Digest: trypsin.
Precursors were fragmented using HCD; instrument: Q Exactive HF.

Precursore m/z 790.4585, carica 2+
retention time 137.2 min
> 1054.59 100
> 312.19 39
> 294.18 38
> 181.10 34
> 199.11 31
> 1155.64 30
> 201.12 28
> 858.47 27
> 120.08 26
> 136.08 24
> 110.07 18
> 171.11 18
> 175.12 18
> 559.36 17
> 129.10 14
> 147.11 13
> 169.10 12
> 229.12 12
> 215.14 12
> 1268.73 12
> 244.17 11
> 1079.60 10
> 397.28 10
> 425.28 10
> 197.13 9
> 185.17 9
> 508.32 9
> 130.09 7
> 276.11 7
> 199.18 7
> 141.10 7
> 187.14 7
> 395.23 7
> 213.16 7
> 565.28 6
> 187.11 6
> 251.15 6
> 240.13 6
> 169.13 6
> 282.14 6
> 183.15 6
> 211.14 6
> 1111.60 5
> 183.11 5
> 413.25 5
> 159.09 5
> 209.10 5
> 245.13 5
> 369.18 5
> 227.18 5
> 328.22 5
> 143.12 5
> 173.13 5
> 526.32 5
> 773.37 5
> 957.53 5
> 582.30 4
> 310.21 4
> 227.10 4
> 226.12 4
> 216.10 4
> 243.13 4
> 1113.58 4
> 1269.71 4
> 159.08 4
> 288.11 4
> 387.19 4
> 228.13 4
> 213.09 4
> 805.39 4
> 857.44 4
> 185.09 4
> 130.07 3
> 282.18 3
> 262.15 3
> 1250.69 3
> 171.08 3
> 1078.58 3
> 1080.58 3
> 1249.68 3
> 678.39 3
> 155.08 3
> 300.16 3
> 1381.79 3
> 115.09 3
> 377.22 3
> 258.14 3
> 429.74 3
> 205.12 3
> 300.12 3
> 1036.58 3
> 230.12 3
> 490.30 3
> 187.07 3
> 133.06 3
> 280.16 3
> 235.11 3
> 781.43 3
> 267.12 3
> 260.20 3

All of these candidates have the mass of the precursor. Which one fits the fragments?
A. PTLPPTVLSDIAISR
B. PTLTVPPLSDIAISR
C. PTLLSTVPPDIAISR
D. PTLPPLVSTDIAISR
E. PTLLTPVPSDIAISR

E; PTLLTPVPSDIAISR. Ion matches (b and y): 7 for A, 7 for B, 9 for C, 7 for D and 14 for E.

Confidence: 99%
Marked peaks:
169.13 int(PV-CO)
171.11 a(2)
173.13 int(IS-CO)
175.12 y(1)
181.10 b(2)-H2O
183.11 int(IS-H2O)
185.09 int(PS)
187.14 int(TL-CO)
197.13 int(PV)
199.11 b(2)
199.18 int(LL-CO)
201.12 int(IS)
215.14 int(TL)
227.18 int(LL)
229.12 int(DI)
245.13 y(2)-NH3
262.15 y(2)
294.18 b(3)-H2O
300.12 int(PSD)
300.16 int(DIA)
310.21 int(TLL-H2O)
312.19 b(3)
328.22 int(TLL)
387.19 int(SDIA)
395.23 int(TPVP)
397.28 a(4)
425.28 b(4)
429.74 y(8)²⁺
508.32 b(5)-H2O
526.32 b(5)
559.36 y(5)
858.47 y(8)
957.53 y(9)
1036.58 y(10)-H2O
1054.59 y(10)
1155.64 y(11)
1250.69 y(12)-H2O
1268.73 y(12)
1381.79 y(13)